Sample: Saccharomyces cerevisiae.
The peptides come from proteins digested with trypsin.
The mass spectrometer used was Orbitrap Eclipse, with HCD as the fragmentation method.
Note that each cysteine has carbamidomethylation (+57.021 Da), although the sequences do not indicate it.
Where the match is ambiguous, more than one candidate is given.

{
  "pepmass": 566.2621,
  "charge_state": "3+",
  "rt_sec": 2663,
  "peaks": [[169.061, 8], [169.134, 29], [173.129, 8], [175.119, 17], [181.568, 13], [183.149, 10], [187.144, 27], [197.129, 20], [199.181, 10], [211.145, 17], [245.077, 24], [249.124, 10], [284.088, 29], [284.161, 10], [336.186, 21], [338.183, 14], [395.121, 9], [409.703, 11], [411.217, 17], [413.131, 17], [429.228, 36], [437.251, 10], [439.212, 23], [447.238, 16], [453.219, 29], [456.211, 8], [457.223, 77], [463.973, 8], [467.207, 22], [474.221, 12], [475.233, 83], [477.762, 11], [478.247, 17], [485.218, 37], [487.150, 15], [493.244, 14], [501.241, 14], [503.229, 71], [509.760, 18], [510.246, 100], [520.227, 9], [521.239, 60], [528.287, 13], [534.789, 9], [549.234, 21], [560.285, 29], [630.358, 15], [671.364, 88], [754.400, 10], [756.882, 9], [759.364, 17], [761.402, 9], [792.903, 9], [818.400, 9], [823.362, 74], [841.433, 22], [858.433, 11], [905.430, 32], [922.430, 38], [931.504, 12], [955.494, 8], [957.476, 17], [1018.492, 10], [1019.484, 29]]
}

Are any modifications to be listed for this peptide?
Yes. To be listed: oxidation on M9.

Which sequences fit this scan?
#1 EGDEFTLSM(ox)PHVYR - high

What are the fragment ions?
175.119 -> y(1) | 338.183 -> y(2) | 437.251 -> y(3) | 671.364 -> y(5) | 336.186 -> y(5)²⁺ | 818.400 -> y(6) | 409.703 -> y(6)²⁺ | 905.430 -> y(7) | 453.219 -> y(7)²⁺ | 509.760 -> y(8)²⁺ | 560.285 -> y(9)²⁺ | 754.400 -> y(6)-CH4SO | 841.433 -> y(7)-CH4SO | 477.762 -> y(8)-CH4SO²⁺ | 528.287 -> y(9)-CH4SO²⁺ | 169.061 -> b(2)-H2O | 284.088 -> b(3)-H2O | 413.131 -> b(4)-H2O

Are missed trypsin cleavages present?
Missed sites: 0.

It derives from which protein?
Alpha-agglutinin (SAG1, P20840), residues 61 to 74.

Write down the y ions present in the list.
y1, y2, y3, y5, y6, y7, y8 and y9.